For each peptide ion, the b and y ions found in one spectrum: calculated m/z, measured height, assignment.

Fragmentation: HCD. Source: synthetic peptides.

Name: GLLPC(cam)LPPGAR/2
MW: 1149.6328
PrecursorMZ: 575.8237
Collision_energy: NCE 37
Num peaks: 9
171.113 20 b2
175.119 30 y1
284.197 4 b3
400.230 8 y4
434.229 29 y8++
497.283 100 y5
610.367 34 y6
770.398 34 y7
867.451 95 y8

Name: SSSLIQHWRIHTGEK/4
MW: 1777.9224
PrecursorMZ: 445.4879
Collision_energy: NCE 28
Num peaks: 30
147.113 12 y1
175.071 30 b2
217.616 1 y4++
262.103 2 b3
276.155 1 y2
333.177 4 y3
342.854 1 y8+++
375.187 1 b4
388.540 3 y9+++
420.738 4 y7++
431.227 2 y10+++
434.225 8 y4
449.242 1 b11+++
468.921 33 y11+++
506.616 33 y12+++
513.778 22 y8++
535.627 100 y13+++
544.946 1 b14+++
564.637 38 y14+++
571.283 3 y5
582.307 39 y9++
616.330 2 b6
646.336 50 y10++
684.367 2 y6
702.878 83 y11++
759.420 16 y12++
802.936 3 y13++
840.469 1 y7
1026.548 2 y8
1163.607 1 y9

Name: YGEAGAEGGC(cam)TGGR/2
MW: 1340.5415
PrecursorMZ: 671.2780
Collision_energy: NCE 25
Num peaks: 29
175.119 3 y1
221.092 35 b2
232.140 3 y2
289.162 10 y3
350.135 58 b3
390.210 11 y4
421.172 44 b4
432.685 2 y9++
461.196 4 y10++
478.193 11 b5
496.714 15 y11++
549.230 23 b6
550.240 12 y5
561.236 21 y12++
589.746 15 y13++
607.262 20 y6
664.283 100 y7
678.273 27 b7
735.294 4 b8
792.316 2 b9
793.326 76 y8
864.363 38 y9
921.384 97 y10
952.346 2 b10
992.421 55 y11
1053.394 3 b11
1110.416 2 b12
1121.464 3 y12
1178.485 8 y13

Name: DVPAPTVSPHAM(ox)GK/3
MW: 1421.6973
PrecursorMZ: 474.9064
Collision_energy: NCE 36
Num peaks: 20
147.113 16 y1
204.134 16 y2
215.103 24 b2
280.136 9 y5++
328.663 27 y6++
351.170 17 y3
372.179 20 y7++
421.713 10 y8++
422.207 40 y4
472.237 16 y9++
480.245 2 b5
520.763 73 y10++
556.282 8 y11++
559.266 33 y5
656.318 100 y6
680.361 16 b7
743.350 84 y7
842.419 60 y8
943.467 55 y9
1040.519 18 y10

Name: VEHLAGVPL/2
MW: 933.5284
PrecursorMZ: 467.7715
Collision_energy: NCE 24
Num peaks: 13
132.102 1 y1
229.155 100 y2
328.223 1 y3
353.698 1 b7++
366.177 2 b3
385.245 1 y4
402.224 4 b8++
479.261 2 b4
550.298 2 b5
607.320 9 b6
706.388 42 b7
803.441 1 b8
835.467 1 y8

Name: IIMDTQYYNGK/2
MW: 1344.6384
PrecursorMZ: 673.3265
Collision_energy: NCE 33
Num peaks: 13
147.113 9 y1
204.134 19 y2
227.175 63 b2
318.177 45 y3
358.216 2 b3
473.243 3 b4
481.241 56 y4
644.304 51 y5
772.362 13 y6
873.410 34 y7
988.437 50 y8
1119.478 100 y9
1232.562 11 y10

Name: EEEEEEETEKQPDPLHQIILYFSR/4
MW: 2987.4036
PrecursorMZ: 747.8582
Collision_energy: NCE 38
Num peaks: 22
175.119 29 y1
259.092 92 b2
262.151 15 y2
388.135 37 b3
409.219 18 y3
517.178 13 b4
572.283 42 y4
588.830 61 y9++
646.220 12 b5
685.367 69 y5
693.898 64 y11++
751.412 8 y12++
775.263 8 b6
798.451 89 y6
799.938 39 y13++
911.535 93 y7
928.015 11 y15++
992.536 7 y16++
1039.594 100 y8
1176.652 37 y9
1386.789 22 y11
1598.869 20 y13

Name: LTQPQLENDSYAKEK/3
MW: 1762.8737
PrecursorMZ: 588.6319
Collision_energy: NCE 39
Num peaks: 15
147.113 100 y1
215.139 45 b2
276.155 43 y2
363.195 9 y6++
404.250 49 y3
475.287 47 y4
568.309 10 b5
638.351 18 y5
711.349 20 y12++
725.383 39 y6
840.410 16 y7
954.453 27 y8
1083.495 30 y9
1196.579 24 y10
1421.691 8 y12

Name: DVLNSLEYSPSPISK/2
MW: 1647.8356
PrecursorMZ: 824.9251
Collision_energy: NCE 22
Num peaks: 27
147.113 7 y1
215.103 47 b2
234.145 26 y2
328.187 29 b3
347.229 2 y3
442.230 21 b4
444.282 33 y4
529.262 30 b5
531.314 5 y5
604.314 1 y11++
628.366 78 y6
642.346 21 b6
661.335 10 y12++
715.398 94 y7
717.877 55 y13++
771.388 26 b7
878.462 87 y8
934.452 23 b8
1007.504 100 y9
1021.484 21 b9
1120.589 44 y10
1205.568 4 b11
1207.620 46 y11
1321.663 46 y12
1415.705 8 b13
1434.747 8 y13
1502.737 2 b14

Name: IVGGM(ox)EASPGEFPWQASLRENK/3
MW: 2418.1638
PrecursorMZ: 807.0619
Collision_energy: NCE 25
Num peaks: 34
147.113 2 y1
213.160 22 b2
261.156 5 y2
270.181 5 b3
327.203 3 b4
473.259 2 y8++
474.238 3 b5
546.299 2 y4
566.299 1 y9++
603.281 3 b6
614.825 18 y10++
659.383 2 y5
674.318 4 b7
688.359 11 y11++
746.416 7 y6
761.350 4 b8
781.392 3 y13++
817.453 11 y7
829.918 74 y14++
873.434 58 y15++
908.952 35 y16++
945.511 8 y8
973.474 26 y17++
1015.494 2 b19++
1044.467 4 b11
1046.991 7 y18++
1075.502 10 y19++
1104.013 100 y20++
1131.591 5 y9
1153.547 7 y21++
1191.535 6 b12
1228.643 16 y10
1375.712 3 y11
1658.828 4 y14

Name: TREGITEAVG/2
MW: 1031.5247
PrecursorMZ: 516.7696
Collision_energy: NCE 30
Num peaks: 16
175.108 19 y2
246.145 2 y3
258.156 2 b2
279.156 1 b5++
329.680 2 b6++
375.187 1 y4
387.199 1 b3
394.201 12 b7++
429.719 10 b8++
444.220 1 b4
479.254 1 b9++
557.304 11 b5
658.352 7 b6
787.394 49 b7
858.432 100 b8
957.500 1 b9

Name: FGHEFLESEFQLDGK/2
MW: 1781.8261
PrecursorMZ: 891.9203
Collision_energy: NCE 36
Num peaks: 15
147.113 28 y1
204.134 80 y2
319.161 51 y3
342.156 100 b3
432.245 28 y4
471.199 63 b4
560.304 14 y5
618.267 30 b5
707.372 19 y6
731.351 31 b6
923.447 21 y8
1076.468 14 b9
1165.573 22 y10
1223.537 14 b10
1312.642 17 y11